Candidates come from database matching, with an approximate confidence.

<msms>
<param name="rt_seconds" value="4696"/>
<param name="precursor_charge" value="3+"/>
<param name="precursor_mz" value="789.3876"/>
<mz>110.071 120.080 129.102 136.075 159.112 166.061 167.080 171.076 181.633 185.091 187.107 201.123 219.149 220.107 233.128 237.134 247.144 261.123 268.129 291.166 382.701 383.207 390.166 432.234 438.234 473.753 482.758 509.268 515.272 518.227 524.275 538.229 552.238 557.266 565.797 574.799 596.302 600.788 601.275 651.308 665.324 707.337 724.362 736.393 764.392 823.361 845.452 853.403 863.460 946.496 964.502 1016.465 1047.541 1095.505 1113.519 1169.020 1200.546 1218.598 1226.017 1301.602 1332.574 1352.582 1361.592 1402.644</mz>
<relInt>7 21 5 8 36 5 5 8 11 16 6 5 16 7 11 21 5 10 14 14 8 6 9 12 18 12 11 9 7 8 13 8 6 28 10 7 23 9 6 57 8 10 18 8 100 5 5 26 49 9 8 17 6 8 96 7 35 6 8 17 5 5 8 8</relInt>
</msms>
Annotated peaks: 291.166 [y3 +GSK], 438.234 [y4 +F], 509.268 [y5 +A], 596.302 [y6 +S], 724.362 [y7 +Q], 853.403 [y8 +E], 1016.465 [y9 +Y], 1113.519 [y10 +P], 557.266 [y10++], 1200.546 [y11 +S], 1301.602 [y12 +T], 1402.644 [y13 +T], 237.134 [b2 +VH], 538.229 [b5 +GDE], 651.308 [b6 +L], 764.392 [b7 +I], 382.701 [b7++], 863.460 [b8 +V], 432.234 [b8++], 964.502 [b9 +T], 482.758 [b9++], 129.102 [y1-H2O], 707.337 [y7-NH3], 1095.505 [y10-H2O], 845.452 [b8-H2O], 946.496 [b9-H2O], 473.753 [b9-H2O++], 1047.541 [b10-H2O], 524.275 [b10-H2O++], 574.799 [b11-H2O++], 736.393 [a7], 167.080 [internal SP-H2O], 185.091 [internal SP], 201.123 [internal VT], 233.128 [internal PY-CO], 261.123 [internal PY], 390.166 [internal PYE], 518.227 [internal PYEQ], 110.071 [imm. H], 120.080 [imm. F], 136.075 [imm. Y]
Leading candidate: VHGDELIVTTTSPYEQSAFGSK
Match confidence: 99%
Mods: none; Theoretical neutral mass: 2365.1438 Da; Matched intensity: 79%; Bonds covered: 16 of 21; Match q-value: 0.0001; Specificity: one end was not made by the enzyme; Order taken from the database: V1-H2, G3-E5, G20-K22

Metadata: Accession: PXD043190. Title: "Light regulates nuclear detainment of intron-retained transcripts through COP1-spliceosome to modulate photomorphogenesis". Organism(s): Arabidopsis thaliana. Proteolysis: trypsin. Mass spectrometer Orbitrap Fusion, fragmentation HCD.